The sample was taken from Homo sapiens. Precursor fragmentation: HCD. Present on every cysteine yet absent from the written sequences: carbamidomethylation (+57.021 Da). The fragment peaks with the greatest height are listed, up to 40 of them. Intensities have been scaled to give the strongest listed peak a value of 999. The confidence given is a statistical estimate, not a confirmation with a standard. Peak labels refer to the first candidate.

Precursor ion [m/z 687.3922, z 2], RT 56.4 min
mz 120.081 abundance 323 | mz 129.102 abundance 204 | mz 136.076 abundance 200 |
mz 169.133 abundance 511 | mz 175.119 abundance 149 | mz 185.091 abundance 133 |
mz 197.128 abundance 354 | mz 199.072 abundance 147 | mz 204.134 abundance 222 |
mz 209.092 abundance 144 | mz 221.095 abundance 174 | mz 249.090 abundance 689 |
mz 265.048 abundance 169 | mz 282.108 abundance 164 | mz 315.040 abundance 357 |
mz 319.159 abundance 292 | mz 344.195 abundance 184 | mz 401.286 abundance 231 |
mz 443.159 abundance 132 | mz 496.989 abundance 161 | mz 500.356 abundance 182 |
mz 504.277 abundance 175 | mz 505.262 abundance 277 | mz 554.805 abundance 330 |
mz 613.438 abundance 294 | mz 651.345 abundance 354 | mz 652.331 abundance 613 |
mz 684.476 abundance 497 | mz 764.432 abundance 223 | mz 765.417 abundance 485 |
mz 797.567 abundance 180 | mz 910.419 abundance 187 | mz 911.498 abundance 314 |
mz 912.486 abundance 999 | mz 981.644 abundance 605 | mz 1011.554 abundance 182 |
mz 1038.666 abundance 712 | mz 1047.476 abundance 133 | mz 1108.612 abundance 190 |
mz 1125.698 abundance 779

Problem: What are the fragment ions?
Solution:
- 1125.698: y11
- 1038.666: y10
- 249.090: b2
- 981.644: y9
- 684.476: y6
- 613.438: y5
- 401.286: y3
- 500.356: y4
- 797.567: y7
- 221.095: a2
- 175.119: y1
- 185.091: b2-CH4SO

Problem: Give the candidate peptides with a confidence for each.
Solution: M[Oxidation]TSGPSLALVLLR, 0.99

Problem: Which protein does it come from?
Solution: Thioredoxin domain-containing protein 3 (NME8, Q8N427), residues 378 to 390.

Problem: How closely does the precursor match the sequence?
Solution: A theoretical m/z of 687.3947 puts the error at -3.6 ppm.

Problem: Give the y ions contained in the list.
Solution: y1, y3, y4, y5, y6, y7, y9, y10 and y11.